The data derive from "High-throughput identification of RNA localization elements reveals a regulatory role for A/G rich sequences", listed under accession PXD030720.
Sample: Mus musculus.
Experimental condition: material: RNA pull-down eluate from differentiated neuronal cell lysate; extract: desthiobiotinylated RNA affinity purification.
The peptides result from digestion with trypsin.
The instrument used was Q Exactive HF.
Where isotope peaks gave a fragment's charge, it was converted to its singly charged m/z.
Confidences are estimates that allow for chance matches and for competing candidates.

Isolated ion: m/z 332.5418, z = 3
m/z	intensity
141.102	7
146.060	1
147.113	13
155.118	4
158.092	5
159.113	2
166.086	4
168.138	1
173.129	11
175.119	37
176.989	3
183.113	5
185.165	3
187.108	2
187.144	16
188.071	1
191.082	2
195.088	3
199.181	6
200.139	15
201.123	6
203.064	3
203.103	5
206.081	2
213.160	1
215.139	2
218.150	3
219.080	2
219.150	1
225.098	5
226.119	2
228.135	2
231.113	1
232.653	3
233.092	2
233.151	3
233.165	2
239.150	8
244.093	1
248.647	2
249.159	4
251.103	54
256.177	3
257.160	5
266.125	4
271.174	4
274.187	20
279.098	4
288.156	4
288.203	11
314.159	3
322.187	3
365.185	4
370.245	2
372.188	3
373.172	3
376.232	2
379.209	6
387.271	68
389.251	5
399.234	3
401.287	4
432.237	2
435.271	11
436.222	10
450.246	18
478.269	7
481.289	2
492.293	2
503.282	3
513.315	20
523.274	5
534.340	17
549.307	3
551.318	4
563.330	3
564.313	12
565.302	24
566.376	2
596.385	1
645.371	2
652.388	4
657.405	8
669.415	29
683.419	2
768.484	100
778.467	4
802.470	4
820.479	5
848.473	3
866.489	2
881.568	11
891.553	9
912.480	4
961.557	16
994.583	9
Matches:
  NIVRPQLR 99%
PTMs: none; Calculated mass: 994.6036 Da; Precursor mass error: -0.0 ppm; Matched intensity: 33%; Bond coverage: 6 of 7; Taxon: Mus musculus; Neutral mass: 994.604 Da; Stretches of unproven order: P5-Q6
Annotation:
m/z 158.09: y1-NH3
m/z 175.12: y1
m/z 200.14: a2
m/z 228.14: b2
m/z 233.15: b4-H2O²⁺
m/z 248.65: y4-NH3²⁺
m/z 257.16: y4²⁺
m/z 271.17: y2-NH3
m/z 288.20: y2
m/z 376.23: y6-NH3²⁺
m/z 399.23: y3-NH3
m/z 481.29: VRPQ internal
m/z 513.32: y4
m/z 563.33: b5-NH3
m/z 652.39: y5-NH3
m/z 669.42: y5
m/z 768.48: y6
m/z 881.57: y7